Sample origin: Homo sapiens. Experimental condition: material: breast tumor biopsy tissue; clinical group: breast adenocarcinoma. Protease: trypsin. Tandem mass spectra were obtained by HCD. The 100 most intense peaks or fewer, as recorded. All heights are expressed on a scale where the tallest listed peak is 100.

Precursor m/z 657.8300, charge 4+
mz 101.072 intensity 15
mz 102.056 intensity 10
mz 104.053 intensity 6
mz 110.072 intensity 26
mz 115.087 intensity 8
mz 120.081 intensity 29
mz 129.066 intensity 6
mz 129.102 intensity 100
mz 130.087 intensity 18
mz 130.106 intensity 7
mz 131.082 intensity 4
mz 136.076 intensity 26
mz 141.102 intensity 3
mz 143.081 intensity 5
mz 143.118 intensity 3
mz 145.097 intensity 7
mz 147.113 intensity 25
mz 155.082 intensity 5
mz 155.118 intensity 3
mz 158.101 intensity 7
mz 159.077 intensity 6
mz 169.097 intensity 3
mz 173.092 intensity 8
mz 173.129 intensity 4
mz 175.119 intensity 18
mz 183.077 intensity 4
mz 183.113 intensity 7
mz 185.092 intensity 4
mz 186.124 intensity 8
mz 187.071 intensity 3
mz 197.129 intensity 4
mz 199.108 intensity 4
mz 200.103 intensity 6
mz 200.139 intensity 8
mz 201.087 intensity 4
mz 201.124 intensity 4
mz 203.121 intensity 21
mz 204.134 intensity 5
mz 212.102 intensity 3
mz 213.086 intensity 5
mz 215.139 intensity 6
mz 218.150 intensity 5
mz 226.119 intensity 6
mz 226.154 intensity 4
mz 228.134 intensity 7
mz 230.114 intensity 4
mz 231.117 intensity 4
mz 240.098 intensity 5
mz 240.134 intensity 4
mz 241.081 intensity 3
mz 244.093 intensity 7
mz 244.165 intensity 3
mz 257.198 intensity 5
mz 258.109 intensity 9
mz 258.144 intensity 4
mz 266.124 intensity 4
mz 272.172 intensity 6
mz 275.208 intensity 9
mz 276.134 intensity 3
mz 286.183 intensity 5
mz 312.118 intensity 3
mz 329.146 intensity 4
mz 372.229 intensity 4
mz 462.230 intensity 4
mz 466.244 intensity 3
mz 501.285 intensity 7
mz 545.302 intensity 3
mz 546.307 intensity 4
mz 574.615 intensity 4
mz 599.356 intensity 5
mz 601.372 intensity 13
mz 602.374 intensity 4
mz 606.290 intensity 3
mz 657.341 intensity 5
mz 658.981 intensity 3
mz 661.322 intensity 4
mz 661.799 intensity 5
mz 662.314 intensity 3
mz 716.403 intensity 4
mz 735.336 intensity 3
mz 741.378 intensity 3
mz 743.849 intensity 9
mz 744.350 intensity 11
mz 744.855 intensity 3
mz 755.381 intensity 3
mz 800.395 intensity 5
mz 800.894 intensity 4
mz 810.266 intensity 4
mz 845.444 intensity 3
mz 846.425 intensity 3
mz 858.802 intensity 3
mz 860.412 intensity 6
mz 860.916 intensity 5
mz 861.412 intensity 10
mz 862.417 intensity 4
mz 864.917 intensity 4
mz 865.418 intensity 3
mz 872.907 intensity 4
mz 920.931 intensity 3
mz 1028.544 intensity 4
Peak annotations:
147.113 → y1+ +K
275.208 → y2+ +K
601.372 → y6+
201.124 → y6+++
716.403 → y7+ +D
845.444 → y8+ +E
606.290 → y11++ +DNH
743.849 → y13++ +FQ
800.395 → y14++ +I
864.917 → y15++ +E
257.198 → b2+ +KK
129.102 → b2++
372.229 → b3+ +D
599.356 → b5+ +QV
1028.544 → b9+
130.087 → y1-NH3+
661.322 → y12-H2O++
661.799 → y12-NH3++
735.336 → y13-NH3++
145.097 → internal TA-CO
155.082 → internal GP
173.092 → internal TA
199.108 → internal PT
200.103 → internal AQ
200.139 → internal AK
228.134 → internal QV
230.114 → internal QE-CO
240.098 → internal QE-H2O
244.093 → internal DQ
258.109 → internal QE
276.134 → internal FQ
329.146 → internal AQE
101.072 → Imm-Q
102.056 → Imm-E
110.072 → Imm-H
120.081 → Imm-F
602.374 → y6+ isotope
744.350 → y13++ isotope
744.855 → y13++ 2nd isotope
800.894 → y14++ isotope
865.418 → y15++ isotope
Rank 1: KKDQVTAQEIFQDNHEDGPTAKK picked at isotope +1, very likely
Formula: C112H179N33O40
Theoretical neutral mass: 2626.2987 Da
Matched intensity: 56%
Bonds covered: 12 of 22
From protein: X-ray repair cross-complementing protein 5 (XRCC5, P13010)
Protein positions: 544-566
Order not shown by the fragments: Q4-V5, T6-Q8, F11-Q12, D13-H15, G18-A21